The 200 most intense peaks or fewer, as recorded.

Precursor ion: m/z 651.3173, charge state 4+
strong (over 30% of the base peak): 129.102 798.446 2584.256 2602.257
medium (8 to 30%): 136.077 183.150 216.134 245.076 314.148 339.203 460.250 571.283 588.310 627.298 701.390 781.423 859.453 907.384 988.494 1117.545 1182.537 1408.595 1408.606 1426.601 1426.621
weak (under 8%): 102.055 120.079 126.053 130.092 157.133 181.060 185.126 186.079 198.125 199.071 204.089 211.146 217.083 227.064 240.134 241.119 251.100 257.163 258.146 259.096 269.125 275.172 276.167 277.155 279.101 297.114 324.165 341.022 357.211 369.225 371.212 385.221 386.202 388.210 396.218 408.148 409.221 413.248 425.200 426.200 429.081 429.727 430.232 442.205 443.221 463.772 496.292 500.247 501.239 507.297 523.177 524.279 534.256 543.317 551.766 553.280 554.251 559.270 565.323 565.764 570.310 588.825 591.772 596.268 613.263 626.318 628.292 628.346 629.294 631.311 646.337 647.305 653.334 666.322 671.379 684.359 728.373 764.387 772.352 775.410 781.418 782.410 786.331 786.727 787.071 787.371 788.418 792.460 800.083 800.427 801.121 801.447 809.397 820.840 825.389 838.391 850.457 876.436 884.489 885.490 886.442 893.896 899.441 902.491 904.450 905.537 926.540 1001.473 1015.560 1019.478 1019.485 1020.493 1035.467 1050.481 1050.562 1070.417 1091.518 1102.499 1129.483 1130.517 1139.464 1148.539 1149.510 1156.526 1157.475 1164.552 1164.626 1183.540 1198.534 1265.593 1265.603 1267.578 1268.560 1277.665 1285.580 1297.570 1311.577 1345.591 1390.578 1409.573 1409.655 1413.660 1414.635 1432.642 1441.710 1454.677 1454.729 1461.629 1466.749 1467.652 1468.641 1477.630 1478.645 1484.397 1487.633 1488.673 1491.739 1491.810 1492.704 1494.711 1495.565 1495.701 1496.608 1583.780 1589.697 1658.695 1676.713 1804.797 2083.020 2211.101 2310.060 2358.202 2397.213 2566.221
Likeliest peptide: EDFKERVDEYDYSKPIQGQQK, probability 99%
Mods: none; Calculated monoisotopic mass: 2601.2347 Da; Error: +2.1 ppm; Intensity explained: 54%; Bond coverage: 16 of 20; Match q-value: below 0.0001; Precursor neutral mass: 2601.240 Da; Order not fixed by the main ion series: E1-D2, E5-R6, G18-Q19, Q20-K21
Ion assignments: 102.055 (a1), 120.079 (imm(F)), 129.102 (y1-H2O), 136.077 (imm(Y)), 183.150 (int. PI-CO), 198.125 (int. SK-H2O), 211.146 (int. PI), 216.134 (int. SK), 217.083 (a2), 227.064 (b2-H2O), 245.076 (b2), 257.163 (y2-H2O), 258.146 (y2-NH3), 275.172 (y2), 314.148 (int. QGQ), 339.203 (int. PIQ), 385.221 (y3-H2O), 386.202 (y3-NH3), 442.205 (int. QGQQ), 443.221 (y4-NH3), 460.250 (y4), 463.772 (y8++), 500.247 (int. ERVD), 501.239 (b8-H2O++), 507.297 (y9++), 565.764 (b9-H2O++), 571.283 (y5-NH3), 588.310 (y5), 588.825 (y10++), 646.337 (y11++), 684.359 (y6-NH3), 701.390 (y6), 781.423 (y7-NH3), 786.331 (b12-H2O++), 786.727 (y19+++), 787.371 (b6-H2O), 798.446 (y7), 886.442 (b7-H2O), 893.896 (b14-H2O++), 899.441 (y15++), 904.450 (b7), 926.540 (y8), 1001.473 (b8-H2O), 1019.478 (b8), 1091.518 (b18-H2O++), 1130.517 (b9-H2O), 1148.539 (b9), 1164.552 (b19++), 1311.577 (b10), 1408.606 (b11-H2O), 1409.573 (b11-NH3), 1426.621 (b11), 1454.729 (y12), 1583.780 (y13), 1589.697 (b12), 1658.695 (b13-H2O), 1676.713 (b13), 1804.797 (b14), 2083.020 (y17), 2211.101 (y18), 2310.060 (b19-H2O), 2358.202 (y19), 2602.257 (precursor)

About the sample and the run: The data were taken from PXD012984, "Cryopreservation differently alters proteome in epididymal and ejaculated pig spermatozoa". Derived from Sus scrofa domesticus. Sample conditions: material: spermatozoa. Cleavage enzyme: trypsin. Recorded on TripleTOF 5600.